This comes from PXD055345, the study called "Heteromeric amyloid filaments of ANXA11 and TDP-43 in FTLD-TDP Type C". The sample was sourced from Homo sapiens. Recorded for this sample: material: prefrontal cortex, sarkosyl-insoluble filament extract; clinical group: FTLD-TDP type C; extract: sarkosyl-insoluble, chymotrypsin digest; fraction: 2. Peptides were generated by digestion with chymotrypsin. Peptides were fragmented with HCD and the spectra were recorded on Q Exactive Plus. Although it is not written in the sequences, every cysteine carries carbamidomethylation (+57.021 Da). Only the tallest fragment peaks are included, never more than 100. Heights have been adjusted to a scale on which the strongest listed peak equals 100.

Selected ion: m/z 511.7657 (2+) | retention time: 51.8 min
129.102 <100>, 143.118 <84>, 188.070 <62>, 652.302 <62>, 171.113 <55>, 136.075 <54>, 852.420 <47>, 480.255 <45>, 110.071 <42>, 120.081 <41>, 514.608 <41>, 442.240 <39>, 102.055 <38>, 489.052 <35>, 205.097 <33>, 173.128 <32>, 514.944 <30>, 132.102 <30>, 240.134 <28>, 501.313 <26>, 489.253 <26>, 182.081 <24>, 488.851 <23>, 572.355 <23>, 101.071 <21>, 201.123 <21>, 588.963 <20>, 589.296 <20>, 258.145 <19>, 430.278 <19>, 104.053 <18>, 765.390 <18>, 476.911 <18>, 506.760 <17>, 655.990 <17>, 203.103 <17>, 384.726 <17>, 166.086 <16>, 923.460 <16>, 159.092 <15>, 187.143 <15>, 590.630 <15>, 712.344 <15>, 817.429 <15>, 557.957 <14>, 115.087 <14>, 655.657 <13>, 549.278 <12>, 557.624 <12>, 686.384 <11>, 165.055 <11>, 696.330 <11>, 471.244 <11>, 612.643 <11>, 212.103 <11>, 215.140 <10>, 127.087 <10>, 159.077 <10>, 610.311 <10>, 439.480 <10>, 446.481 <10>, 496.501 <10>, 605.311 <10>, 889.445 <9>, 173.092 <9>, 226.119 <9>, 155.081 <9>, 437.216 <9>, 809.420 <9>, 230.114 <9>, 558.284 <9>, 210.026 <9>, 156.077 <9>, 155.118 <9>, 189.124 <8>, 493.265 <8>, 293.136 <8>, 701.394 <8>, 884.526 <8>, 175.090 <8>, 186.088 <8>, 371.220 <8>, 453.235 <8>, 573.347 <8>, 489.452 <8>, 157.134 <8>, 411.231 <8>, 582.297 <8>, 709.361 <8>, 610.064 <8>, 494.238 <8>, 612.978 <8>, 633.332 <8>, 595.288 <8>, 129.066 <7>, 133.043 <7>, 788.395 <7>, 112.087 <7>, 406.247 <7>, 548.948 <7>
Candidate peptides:
1. VASLGDTRGF	0.99
Mods: none
Elemental formula: C44H71N13O15
Monoisotopic mass: 1021.5193 Da
Explained intensity: 25%
Taxon: Homo sapiens
Residues the ladder does not order: T7-G9
Labelled peaks: 166.086 (y1), 480.255 (y4), 595.288 (y5), 652.302 (y6), 765.390 (y7), 852.420 (y8), 923.460 (y9), 171.113 (b2), 258.145 (b3), 205.097 (y2-H2O), 240.134 (b3-H2O), 143.118 (a2), 112.087 (R-NH3 immonium), 120.081 (F immonium)